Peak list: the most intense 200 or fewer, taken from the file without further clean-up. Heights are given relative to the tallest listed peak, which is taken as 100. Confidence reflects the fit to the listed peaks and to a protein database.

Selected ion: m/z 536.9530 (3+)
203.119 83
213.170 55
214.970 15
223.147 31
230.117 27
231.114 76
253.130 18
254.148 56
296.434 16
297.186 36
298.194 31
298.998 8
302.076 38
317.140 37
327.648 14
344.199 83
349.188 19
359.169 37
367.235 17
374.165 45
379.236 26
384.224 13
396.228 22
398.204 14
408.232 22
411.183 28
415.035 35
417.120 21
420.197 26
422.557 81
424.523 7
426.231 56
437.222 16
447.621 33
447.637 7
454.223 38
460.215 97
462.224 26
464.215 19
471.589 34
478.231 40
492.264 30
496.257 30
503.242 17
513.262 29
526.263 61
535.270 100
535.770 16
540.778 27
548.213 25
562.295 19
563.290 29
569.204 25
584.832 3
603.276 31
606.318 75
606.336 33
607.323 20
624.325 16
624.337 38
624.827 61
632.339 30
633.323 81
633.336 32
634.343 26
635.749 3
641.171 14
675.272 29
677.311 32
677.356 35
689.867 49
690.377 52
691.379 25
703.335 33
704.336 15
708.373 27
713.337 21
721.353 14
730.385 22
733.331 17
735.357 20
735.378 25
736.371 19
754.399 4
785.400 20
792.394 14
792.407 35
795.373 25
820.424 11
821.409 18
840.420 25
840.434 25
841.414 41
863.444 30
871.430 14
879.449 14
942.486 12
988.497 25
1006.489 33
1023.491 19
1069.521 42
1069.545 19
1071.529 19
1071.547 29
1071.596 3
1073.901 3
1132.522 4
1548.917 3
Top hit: MVLPVGATSFKEAMK
Conf.: firm, 99%
PTMs: none
Formula: C72H121N17O20S2
Backbone bonds with an ion: 7 of 14
Species: Cicer arietinum
Neutral mass: 1607.837 Da
Residues whose order the peaks leave open: M1-V2, P4-V5, G6-T8, S9-F10, A13-K15
Annotated peaks:
a2	203.12
b2	231.11
internal PVG	254.15
b3	344.20
y3	349.19
internal LPVG	367.24
y12^3	422.56
internal PVGAT	426.23
y4-18	460.22
y4	478.23
internal PVGATS	513.26
y10-18^2	526.26
y10^2	535.27
y10^2+i	535.77
y5	606.34
y12-18^2	624.33
y12-17^2	624.83
y12^2	633.34
y13^2	689.87
y6-18	735.38
y6-17	736.37
y7	840.43
y10	1069.55

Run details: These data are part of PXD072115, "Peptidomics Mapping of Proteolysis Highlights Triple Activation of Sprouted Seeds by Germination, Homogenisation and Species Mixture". Data were collected on timsTOF Pro.